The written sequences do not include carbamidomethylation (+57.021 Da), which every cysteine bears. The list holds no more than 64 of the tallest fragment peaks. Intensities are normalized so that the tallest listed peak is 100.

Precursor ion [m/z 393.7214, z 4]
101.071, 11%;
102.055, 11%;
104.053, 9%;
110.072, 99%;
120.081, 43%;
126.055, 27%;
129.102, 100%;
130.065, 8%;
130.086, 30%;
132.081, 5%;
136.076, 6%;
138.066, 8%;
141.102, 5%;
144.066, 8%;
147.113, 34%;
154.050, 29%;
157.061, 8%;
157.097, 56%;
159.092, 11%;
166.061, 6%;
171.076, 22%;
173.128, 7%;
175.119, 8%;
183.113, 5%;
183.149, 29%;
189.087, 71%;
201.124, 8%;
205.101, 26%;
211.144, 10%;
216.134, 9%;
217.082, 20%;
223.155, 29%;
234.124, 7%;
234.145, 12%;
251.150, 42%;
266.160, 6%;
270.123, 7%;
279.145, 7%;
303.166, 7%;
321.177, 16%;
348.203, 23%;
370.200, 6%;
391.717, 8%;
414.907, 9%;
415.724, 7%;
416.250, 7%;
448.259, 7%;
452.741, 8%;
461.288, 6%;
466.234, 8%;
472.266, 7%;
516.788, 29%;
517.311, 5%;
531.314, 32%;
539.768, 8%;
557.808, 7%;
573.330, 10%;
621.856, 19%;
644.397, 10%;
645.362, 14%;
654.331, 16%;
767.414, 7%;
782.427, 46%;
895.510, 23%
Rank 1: ISEPLHIHQVRDK
Certainty: very high, 99%
Alternative assignments: n/a
Mods: none
Elemental formula: C69H114N22O20
Theoretical neutral mass: 1570.8580 Da
Intensity explained: 42%
Backbone bonds with an ion: 9 of 12
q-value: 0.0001
Source protein: Acyl-coenzyme A thioesterase 9, mitochondrial (Acot9, Q9R0X4)
Protein's organism: Mus musculus
Observed mass: 1570.856 Da
Assigned peaks:
ion	m/z
Imm-Q	101.071
Imm-E	102.055
Imm-H	110.072
y1-18	129.102
y1-17	130.086
y1	147.113
a2	173.128
b2-18	183.113
b2	201.124
int PLH	348.203
y6^2	391.717
y10^3	414.907
y7^2	448.259
int PLHI	461.288
y8^2	516.788
y4	517.311
y9^2	573.330
y10^2	621.856
y5	645.362
y6	782.427
y7	895.510

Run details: This sample is of Mus musculus origin. The proteins underwent trypsin digestion. Fragmentation = HCD.